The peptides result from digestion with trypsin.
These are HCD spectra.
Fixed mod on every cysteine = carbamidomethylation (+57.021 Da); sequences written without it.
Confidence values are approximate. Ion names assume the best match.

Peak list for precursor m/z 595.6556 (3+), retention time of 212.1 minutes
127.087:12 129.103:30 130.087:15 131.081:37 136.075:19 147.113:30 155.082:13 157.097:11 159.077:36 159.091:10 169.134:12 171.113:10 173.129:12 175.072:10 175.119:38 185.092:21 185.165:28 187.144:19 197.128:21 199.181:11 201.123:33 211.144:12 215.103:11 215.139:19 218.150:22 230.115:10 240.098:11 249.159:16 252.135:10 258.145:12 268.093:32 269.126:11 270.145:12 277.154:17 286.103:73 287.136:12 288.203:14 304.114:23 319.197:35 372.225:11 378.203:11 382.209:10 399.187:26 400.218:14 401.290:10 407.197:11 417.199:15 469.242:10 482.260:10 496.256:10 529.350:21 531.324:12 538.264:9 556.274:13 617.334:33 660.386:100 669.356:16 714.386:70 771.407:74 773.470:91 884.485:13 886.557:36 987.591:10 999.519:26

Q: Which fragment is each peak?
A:
y1	147.113
y3	407.197
y5	617.334
y6	714.386
y7	771.407
y8	884.485
y9	999.519
b2	159.077
b3	230.115
b4	287.136
b5	400.218
y1-18	129.103
y1-17	130.087
y2-18	258.145
b4-18	269.126
b5-18	382.209
b6-18	469.242
b7-18	556.274
b8-18	669.356
a2	131.081
a5	372.225
GPP internal	252.135

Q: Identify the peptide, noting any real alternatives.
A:
1. SAAGLSSLVDLGPPLMEK [0.99]

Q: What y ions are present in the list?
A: y1, y3, y5, y6, y7, y8 and y9.

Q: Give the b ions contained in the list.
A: b2, b3, b4 and b5.